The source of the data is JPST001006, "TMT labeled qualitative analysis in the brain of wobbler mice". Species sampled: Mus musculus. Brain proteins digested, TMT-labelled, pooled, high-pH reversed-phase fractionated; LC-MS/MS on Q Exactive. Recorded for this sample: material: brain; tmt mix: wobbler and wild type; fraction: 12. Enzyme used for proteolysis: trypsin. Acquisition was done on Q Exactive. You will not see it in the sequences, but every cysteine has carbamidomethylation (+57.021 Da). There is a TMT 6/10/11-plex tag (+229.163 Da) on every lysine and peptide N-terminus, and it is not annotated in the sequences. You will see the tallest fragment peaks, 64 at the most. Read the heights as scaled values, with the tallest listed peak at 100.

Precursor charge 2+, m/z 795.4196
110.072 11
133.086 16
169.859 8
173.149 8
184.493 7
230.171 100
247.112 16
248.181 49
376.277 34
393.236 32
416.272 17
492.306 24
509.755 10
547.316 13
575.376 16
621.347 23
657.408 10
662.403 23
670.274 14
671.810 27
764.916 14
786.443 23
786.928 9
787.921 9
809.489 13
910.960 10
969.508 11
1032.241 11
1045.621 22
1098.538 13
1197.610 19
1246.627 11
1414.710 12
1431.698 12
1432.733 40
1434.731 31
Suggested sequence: YVECFSAQK
Assignment confidence: secure, 99%
Mods: only the fixed ones
Bonds covered: 6 of 8
Source protein: Receptor-type tyrosine-protein phosphatase gamma (Ptprg, Q05909)
Location: 1161-1169
Protein's organism: Mus musculus
Annotated peaks: y1 at 376.28 | y3 at 575.38 | y4 at 662.40 | y6 at 969.51 | y7 at 1098.54 | y8 at 1197.61 | b1 at 393.24 | b2 at 492.31 | b3 at 621.35 | intact tag at 230.17